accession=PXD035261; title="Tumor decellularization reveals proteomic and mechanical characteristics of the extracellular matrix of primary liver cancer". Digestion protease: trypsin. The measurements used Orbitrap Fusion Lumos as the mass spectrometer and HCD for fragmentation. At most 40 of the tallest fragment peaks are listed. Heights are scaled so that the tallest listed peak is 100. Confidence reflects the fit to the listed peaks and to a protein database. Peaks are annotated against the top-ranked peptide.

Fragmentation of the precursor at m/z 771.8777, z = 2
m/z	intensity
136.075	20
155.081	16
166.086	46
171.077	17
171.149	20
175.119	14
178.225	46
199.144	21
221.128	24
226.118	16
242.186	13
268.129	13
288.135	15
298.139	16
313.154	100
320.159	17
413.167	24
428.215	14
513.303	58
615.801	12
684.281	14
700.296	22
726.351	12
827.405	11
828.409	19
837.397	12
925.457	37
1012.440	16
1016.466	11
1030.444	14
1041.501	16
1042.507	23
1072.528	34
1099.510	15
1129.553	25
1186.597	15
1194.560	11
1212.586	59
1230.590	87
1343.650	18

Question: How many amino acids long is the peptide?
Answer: 14 amino acid residues.

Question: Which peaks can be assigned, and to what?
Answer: 166.086 (y1+ +F) | 313.154 (y2+ +F) | 1030.444 (y9+) | 242.186 (b2+ +IK) | 513.303 (b5+ +VGD) | 925.457 (b9+) | 1072.528 (b10+ +F) | 1129.553 (b11+ +G) | 1230.590 (b12+ +T) | 615.801 (b12++) | 1012.440 (y9-H2O+) | 1212.586 (b12-H2O+) | 298.139 (int. PAE) | 413.167 (int. DPAE)

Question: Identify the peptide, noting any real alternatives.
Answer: IKVGDPAEDFGTFF
Confidence: near certain
Alternative assignments: none found

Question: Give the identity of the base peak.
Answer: For m/z 313.154, the assignment is y2+: the last 2 residues (FF), charge 1+.

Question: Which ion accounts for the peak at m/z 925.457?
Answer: Assignment for m/z 925.457: b9+, i.e. the first 9 residues (IKVGDPAED), charge 1+.